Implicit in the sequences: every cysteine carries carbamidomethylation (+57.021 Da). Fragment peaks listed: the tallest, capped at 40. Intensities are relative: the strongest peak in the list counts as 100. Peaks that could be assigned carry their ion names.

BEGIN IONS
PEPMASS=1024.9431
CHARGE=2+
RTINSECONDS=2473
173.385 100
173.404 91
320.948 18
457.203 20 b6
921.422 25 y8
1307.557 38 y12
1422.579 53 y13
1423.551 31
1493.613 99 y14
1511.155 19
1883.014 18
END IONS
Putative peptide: AAGGEAVAN[+0.9840]GDDVSSWEGAQ[+0.9840]R (confidence 90%)
Mods: deamidation on N9 and deamidation on Q20
Calculated monoisotopic mass: 2047.8719 Da
Error: -0.1 ppm
Explained intensity: 46%
Cleavages seen: 5 of 20
Protein match: Putative short-chain type dehydrogenase/reductase (FEAC_14920, A0A0D8FTW6)
Organism: Ferrimicrobium acidiphilum
Precursor neutral mass: 2047.872 Da

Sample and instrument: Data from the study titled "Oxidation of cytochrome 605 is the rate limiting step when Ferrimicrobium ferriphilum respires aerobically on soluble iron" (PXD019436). Sample source (organism): Ferrimicrobium acidiphilum DSM 19497. Experimental condition: run type: fraction series; strain: DSM 19497; material: cells; fraction: basic reverse phase fraction 12. The digestion used trypsin. The instrument in this experiment was Orbitrap Fusion; ions were fragmented by HCD.